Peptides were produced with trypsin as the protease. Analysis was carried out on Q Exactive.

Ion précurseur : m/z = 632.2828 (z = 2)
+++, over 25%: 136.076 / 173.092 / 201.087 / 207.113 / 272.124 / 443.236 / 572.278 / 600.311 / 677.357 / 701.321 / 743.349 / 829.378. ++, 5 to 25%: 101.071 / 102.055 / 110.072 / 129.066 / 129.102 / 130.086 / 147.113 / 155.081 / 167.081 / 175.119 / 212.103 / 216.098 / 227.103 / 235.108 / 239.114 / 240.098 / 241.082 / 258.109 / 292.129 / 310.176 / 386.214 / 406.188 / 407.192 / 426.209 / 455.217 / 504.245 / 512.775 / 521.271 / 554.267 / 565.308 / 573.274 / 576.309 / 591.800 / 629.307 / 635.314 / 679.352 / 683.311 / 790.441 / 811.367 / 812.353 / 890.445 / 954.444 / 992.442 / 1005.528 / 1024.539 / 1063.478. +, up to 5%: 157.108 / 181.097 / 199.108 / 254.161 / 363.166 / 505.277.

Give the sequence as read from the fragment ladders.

The neutral mass is 1262.551 Da for the 2+ precursor at m/z 632.2828.

y ladder, starting at 19.018 for water plus a proton, read from the C-terminus:
y1 175.119: +156.101 = R
y3 386.214: +211.095 = a gap that fits N + P (order open)
y4 443.236: +57.022 = G
y5 572.278: +129.042 = E
y6 701.321: +129.043 = E
y7 829.378: +128.057 = Q
y8 992.442: +163.064 = Y
y9 1063.478: +71.036 = A
Gap between the last y ion and the whole peptide (MH+): 200.08 = a gap that fits A + E (order open)

Stepping through the b ions from the N-terminus, beginning from a proton (1.007):
b2 201.087: +200.080 = a gap that fits A + E (order open)
b3 272.124: +71.037 = A

Partial sequence: [gap 200.080]AYQEEG[gap 211.095]R.

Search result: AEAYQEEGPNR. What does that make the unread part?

200.080: AE, 200.080 by calculation
211.095: PN, 211.096 by calculation
The whole peptide comes to 1262.553 Da, against 1262.551 measured.

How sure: 99%
Peak annotations: b2 = 201.087; imm. Y = 136.076; y4 = 443.236; b3 = 272.124; y6 = 701.321; y7 = 829.378; a2 = 173.092; y5 = 572.278; internal-AY-CO = 207.113; y8 = 992.442; y9 = 1063.478; y7-NH3 = 812.353; imm. E = 102.055; internal-PN = 212.103; y1 = 175.119; internal-GP = 155.081; internal-QE-H2O = 240.098; internal-YQ = 292.129; y3 = 386.214; imm. Q = 101.071; y7-H2O(2+) = 406.188; y7-H2O = 811.367; internal-AY = 235.108; internal-QE = 258.109; y6-H2O = 683.311; y4-NH3 = 426.209; y5-H2O = 554.267; internal-AYQ = 363.166; y1-H2O = 157.108
Further peaks fit a co-eluting peptide: RPM[Oxidation]IDNPNYK (2+), giving y1 = 147.113; b2 = 254.161; y2 = 310.176; y4 = 521.271; b5 = 629.307; y5 = 635.314; b6 = 743.349; b8 = 954.444